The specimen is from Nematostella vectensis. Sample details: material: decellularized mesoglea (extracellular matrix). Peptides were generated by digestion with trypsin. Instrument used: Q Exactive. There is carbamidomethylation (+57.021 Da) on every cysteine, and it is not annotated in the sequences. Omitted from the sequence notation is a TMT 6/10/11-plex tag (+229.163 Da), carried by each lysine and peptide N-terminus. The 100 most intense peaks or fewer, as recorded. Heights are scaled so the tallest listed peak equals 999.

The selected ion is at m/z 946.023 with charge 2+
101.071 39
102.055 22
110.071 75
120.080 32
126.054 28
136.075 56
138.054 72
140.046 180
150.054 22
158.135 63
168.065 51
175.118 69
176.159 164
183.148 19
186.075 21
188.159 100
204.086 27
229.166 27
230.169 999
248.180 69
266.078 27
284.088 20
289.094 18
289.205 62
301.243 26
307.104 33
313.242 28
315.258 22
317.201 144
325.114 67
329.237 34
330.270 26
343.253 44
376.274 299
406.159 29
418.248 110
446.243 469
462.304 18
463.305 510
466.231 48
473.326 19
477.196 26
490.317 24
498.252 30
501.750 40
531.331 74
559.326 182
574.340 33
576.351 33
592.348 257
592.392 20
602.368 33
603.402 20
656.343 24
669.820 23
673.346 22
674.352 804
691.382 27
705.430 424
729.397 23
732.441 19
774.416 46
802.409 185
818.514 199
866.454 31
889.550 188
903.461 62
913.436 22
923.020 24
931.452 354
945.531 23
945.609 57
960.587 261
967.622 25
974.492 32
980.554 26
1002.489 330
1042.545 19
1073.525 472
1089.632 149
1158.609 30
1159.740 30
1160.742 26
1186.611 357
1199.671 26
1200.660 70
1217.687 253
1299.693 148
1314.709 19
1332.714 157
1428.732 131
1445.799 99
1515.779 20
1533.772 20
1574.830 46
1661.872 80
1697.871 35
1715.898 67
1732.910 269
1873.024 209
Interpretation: SEIDQEAAILESK
Reliability: almost certain, 99%
Chemical formula: C76[13C]8H141N17[15N]2O29 | Share of listed intensity explained: 74% | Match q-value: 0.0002 | Protein's organism: Nematostella vectensis | Neutral mass: 1890.031 Da | Stretches of unproven order: none
What each peak is:
101.071	imm Q
102.055	imm E
230.169	intact tag
289.205	a1
317.201	b1
376.274	y1
418.248	a2
446.243	b2
463.305	y2
531.331	a3
559.326	b3
574.340	y3-H2O
592.348	y3
656.343	b4-H2O
674.352	b4
705.430	y4
774.416	a5
802.409	b5
818.514	y5
889.550	y6
903.461	a6
913.436	b6-H2O
931.452	b6
960.587	y7
974.492	a7
1002.489	b7
1073.525	b8
1089.632	y8
1158.609	a9
1186.611	b9
1199.671	y9-H2O
1200.660	y9-NH3
1217.687	y9
1299.693	b10
1314.709	y10-H2O
1332.714	y10
1428.732	b11
1445.799	y11
1515.779	b12
1574.830	y12